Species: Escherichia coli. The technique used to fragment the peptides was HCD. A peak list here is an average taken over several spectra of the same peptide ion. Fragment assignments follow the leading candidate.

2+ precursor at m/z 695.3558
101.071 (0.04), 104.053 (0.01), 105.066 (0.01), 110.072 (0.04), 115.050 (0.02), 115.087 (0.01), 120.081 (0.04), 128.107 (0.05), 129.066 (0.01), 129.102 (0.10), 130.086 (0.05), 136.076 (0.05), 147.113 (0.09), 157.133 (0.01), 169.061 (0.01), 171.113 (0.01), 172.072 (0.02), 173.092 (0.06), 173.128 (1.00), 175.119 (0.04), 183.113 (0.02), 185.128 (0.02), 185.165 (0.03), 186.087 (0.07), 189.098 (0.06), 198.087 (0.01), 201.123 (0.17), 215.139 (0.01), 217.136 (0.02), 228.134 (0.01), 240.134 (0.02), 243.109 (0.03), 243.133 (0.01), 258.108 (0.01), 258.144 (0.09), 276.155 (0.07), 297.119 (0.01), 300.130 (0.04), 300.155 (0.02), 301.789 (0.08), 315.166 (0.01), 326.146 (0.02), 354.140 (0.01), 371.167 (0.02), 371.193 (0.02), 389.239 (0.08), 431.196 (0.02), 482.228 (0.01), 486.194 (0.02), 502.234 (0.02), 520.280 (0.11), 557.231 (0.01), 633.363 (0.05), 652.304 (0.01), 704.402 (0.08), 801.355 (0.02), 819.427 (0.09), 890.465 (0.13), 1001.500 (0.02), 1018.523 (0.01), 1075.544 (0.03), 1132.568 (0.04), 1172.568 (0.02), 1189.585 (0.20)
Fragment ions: 173.13 -> a2 | 1189.59 -> y12 | 201.12 -> b2 | 890.47 -> y8 | 520.28 -> y4 | 129.10 -> y1-H2O | 819.43 -> y7 | 147.11 -> y1 | 258.14 -> b3 | 389.24 -> y3 | 704.40 -> y6 | 186.09 -> internal GQ | 276.16 -> y2 | 633.36 -> y5 | 130.09 -> y1-NH3 | 1132.57 -> y11 | 300.13 -> internal GGGQ | 101.07 -> immonium Q | 243.11 -> internal GGQ | 1075.54 -> y10 | 240.13 -> b3-H2O | 172.07 -> internal GGG | 185.13 -> internal AL | 115.05 -> internal GG | 300.16 -> internal DAL | 431.20 -> internal DALM | 183.11 -> b2-H2O | 1172.57 -> y12-NH3 | 371.19 -> internal ADAL | 1018.52 -> y9 | 258.11 -> internal ADA | 215.14 -> internal LE-CO | 315.17 -> b4 | 171.11 -> internal IG | 104.05 -> immonium M | 228.13 -> internal IGG | 243.13 -> internal LE | 157.13 -> internal AL-CO
Match: SIGGGQADALMLEK, 0.99
Share of listed intensity explained: 81%
Protein: Antigen 43 (flu, P39180)
Taxon: Escherichia coli
Order not shown by the fragments: S1-I2